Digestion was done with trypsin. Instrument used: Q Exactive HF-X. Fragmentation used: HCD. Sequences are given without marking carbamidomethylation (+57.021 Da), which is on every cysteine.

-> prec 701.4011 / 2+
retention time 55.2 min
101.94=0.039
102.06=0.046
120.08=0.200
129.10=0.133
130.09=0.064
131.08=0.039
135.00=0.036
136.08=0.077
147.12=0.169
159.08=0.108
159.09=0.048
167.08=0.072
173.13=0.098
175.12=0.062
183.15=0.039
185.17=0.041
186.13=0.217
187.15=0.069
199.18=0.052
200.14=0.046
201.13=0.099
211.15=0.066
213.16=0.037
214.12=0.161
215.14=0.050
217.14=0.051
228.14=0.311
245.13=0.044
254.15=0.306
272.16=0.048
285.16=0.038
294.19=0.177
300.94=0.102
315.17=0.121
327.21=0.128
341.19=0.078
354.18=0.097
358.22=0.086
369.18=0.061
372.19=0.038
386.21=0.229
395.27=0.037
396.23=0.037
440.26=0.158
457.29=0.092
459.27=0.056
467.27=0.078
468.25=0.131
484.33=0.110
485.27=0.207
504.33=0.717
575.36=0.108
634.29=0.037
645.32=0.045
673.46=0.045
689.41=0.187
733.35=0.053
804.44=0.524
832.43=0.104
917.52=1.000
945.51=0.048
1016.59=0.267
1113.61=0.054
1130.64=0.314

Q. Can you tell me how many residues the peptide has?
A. Length: 13 residues.

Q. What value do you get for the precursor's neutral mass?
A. That works out to 1400.788 Da: (m/z − 1.00728) × 2.

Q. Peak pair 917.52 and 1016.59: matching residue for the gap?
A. A residue mass of 99.07, that of valine (V), matches the observed gap of 99.07.

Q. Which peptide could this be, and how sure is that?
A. ASINVIDNAPLFK (high)

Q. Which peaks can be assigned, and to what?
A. 147.12 is y1, 294.19 is y2, 504.33 is y4, 575.36 is y5, 689.41 is y6, 804.44 is y7, 917.52 is y8, 459.27 is y8²⁺, 1016.59 is y9, 1130.64 is y10, 159.08 is b2, 272.16 is b3, 386.21 is b4, 485.27 is b5, 129.10 is y1-H2O, 130.09 is y1-NH3, 1113.61 is y10-NH3, 254.15 is b3-H2O, 369.18 is b4-NH3, 467.27 is b5-H2O, 468.25 is b5-NH3, 131.08 is a2, 358.22 is a4, 457.29 is a5, 173.13 is int(SI-CO), 183.15 is int(PL-CO), 185.17 is int(VI-CO), 186.13 is int(NV-CO), 200.14 is int(IN-CO), 201.13 is int(SI), 211.15 is int(PL), 213.16 is int(VI), 214.12 is int(NV), 228.14 is int(IN), 315.17 is int(SIN), 327.21 is int(INV), 396.23 is int(NAPL), 120.08 is imm. F

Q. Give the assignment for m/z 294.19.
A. The peak at m/z 294.19 is the ion y2, which here means the last 2 residues (FK), charge 1+.

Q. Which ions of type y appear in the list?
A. y1, y2, y4, y5, y6, y7, y8, y9 and y10.

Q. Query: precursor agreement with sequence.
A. The calculated m/z comes out at 701.3905, for an error of +15.2 ppm.

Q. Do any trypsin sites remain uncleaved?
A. Missed sites: 0.